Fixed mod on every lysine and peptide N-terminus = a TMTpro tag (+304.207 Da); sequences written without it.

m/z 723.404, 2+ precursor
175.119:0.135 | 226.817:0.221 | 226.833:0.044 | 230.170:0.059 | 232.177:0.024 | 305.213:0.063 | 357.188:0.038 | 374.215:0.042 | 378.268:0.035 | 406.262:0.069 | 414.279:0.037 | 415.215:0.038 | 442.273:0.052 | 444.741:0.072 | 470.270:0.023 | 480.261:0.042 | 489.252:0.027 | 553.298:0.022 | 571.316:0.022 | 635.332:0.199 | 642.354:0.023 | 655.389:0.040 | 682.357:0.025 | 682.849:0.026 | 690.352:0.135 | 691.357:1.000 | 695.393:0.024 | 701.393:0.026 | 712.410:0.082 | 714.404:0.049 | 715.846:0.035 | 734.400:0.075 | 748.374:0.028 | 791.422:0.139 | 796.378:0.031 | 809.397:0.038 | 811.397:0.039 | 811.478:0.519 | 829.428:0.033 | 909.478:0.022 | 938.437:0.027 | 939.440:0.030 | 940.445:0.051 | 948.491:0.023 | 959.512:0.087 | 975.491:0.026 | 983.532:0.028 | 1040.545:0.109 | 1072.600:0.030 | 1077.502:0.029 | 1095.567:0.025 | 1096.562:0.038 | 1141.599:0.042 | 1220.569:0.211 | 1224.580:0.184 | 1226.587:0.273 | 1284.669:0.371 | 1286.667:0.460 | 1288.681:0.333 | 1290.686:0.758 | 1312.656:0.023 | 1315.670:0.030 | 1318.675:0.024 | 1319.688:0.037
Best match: TGGDVGPALGAAR
Reliability: 99%
PTMs: only the fixed ones | Bonds covered: 8 of 12 | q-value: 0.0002 | Observed mass: 1444.793 Da | Order not shown by the fragments: G3-D4, P7-A8, G10-A12
Matched peaks: [(175.119, "y1"), (305.213, "intact tag"), (357.188, "y4-NH3"), (374.215, "y4"), (378.268, "a1"), (406.262, "b1"), (470.270, "y5-NH3"), (635.332, "b4"), (655.389, "y7"), (712.410, "y8"), (714.404, "prec-H2O++"), (734.400, "b5"), (791.422, "b6"), (811.478, "y9"), (909.478, "y10-NH3"), (959.512, "b8"), (983.532, "y11"), (1040.545, "y12"), (1072.600, "b9")]

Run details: Proteolysis: trypsin. The peptides were measured on Orbitrap Fusion Lumos.